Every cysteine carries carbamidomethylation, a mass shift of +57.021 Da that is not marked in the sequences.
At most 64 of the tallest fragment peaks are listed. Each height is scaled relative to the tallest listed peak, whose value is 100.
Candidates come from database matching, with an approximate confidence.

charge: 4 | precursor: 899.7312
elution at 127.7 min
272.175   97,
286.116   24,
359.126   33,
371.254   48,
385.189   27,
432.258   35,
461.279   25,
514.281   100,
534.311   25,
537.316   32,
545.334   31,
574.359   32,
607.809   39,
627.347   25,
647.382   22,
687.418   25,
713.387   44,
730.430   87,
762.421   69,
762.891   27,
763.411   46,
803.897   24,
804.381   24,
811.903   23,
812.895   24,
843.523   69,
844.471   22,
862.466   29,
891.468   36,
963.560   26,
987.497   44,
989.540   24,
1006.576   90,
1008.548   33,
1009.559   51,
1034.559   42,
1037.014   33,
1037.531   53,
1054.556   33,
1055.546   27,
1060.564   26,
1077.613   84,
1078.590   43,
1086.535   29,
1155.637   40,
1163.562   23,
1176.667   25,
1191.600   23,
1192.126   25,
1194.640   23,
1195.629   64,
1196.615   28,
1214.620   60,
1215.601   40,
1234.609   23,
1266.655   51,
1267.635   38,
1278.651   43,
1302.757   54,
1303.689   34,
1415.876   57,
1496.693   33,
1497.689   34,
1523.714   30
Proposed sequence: KGHELVNIYCPIVVSNAGLFNTYEHLLPGNAR - 0.60 or none of these - 0.40
Measured neutral mass: 3594.896 Da
Fragment assignments: 514.281 = y5 | 627.347 = y6 | 987.497 = y18++ | 1037.014 = y19++ | 1054.556 = b9 | 1214.620 = b10 | 607.809 = b10++ | 762.421 = b13++ | 1060.564 = b28+++ | 989.540 = y9-NH3 | 1037.531 = b9-NH3 | 1196.615 = b10-H2O

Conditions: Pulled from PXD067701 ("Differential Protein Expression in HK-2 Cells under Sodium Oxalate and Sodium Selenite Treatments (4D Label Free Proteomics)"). The sample is from Homo sapiens. Conditions of this sample: strain: HK-2; material: cells; treatment: sodium oxalate. Cleavage enzyme: trypsin. Note that the data were acquired on Q Exactive with HCD fragmentation.